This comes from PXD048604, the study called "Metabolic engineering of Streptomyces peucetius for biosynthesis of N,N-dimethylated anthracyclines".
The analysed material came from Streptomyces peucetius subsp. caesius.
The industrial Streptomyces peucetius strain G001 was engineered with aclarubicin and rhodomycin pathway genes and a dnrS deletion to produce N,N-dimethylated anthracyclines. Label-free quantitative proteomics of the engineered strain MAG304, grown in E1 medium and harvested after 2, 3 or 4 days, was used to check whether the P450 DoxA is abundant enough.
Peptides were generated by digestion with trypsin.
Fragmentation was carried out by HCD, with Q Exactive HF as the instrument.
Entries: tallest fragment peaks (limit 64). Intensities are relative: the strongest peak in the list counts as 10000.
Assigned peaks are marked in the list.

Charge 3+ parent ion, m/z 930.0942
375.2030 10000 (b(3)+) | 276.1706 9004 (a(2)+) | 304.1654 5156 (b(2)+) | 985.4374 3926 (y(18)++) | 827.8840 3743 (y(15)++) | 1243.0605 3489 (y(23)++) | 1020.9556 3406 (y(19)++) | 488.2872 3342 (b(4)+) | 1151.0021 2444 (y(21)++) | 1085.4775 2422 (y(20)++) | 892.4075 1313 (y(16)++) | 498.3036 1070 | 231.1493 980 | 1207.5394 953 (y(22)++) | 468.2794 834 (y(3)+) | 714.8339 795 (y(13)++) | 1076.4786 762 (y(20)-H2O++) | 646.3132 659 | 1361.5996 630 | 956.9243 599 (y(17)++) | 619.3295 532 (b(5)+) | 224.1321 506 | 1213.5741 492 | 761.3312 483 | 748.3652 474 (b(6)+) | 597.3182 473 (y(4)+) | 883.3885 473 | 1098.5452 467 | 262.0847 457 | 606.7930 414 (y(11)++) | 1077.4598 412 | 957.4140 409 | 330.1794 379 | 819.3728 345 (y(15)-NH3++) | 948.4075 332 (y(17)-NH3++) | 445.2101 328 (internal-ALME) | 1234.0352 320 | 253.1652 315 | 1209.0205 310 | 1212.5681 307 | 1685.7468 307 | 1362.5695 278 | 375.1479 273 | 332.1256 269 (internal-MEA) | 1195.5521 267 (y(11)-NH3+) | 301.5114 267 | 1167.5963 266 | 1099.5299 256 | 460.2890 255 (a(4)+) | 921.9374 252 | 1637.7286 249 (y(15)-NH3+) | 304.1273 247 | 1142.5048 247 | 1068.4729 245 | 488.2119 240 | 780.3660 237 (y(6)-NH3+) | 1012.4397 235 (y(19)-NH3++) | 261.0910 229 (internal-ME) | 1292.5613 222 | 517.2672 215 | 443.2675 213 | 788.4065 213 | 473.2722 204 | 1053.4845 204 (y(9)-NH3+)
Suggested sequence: [Carbamidomethyl]-FVALMEAGEEPESEAAMAAAEEHRR
How sure: moderate
Lower-ranked matches: none in contention